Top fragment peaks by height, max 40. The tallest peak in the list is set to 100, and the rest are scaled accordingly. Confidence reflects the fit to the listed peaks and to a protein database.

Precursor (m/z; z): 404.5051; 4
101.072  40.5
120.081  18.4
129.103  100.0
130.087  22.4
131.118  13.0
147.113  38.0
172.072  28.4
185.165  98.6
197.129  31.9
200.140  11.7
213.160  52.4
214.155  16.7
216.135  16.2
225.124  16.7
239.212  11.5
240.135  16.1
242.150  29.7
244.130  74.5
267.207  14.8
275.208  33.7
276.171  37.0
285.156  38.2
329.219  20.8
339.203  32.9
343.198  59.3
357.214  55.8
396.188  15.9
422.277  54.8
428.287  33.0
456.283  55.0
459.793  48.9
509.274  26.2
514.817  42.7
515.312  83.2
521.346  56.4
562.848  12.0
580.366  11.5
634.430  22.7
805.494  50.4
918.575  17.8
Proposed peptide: VISGVLQLGNIVFKK
Chance of being right: 99%
Mods: none; Molecular formula: C76H131N19O19; Calculated monoisotopic mass: 1613.9869 Da; Share of listed intensity explained: 80%; Bonds covered: 10 of 14; Protein's organism: Homo sapiens; Observed mass: 1613.991 Da
Peak assignments: imm. Q 101.072 | imm. F 120.081 | y1-H2O+ 129.103 | y1-NH3+ 130.087 | y1+ 147.113 | int. GN 172.072 | a2+ 185.165 | b2+ 213.160 | int. LQ-CO 214.155 | int. LQ 242.150 | int. SGV 244.130 | y2+ 275.208 | int. FK 276.171 | int. LGN 285.156 | a4+ 329.219 | b4-H2O+ 339.203 | b4+ 357.214 | y3+ 422.277 | a5+ 428.287 | b5+ 456.283 | y8++ 459.793 | y9-NH3++ 515.312 | y4+ 521.346 | y10++ 580.366 | y5+ 634.430 | y7+ 805.494 | y8+ 918.575

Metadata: Sample from Homo sapiens. Experimental condition: strain: HUVEC; material: endothelial cell lysate immunoprecipitate; treatment: VEGF; time: 60 min; method: nanoLC-MS/MS Q Exactive, label-free DDA. Protein digestion was performed with trypsin. Precursor fragmentation: HCD.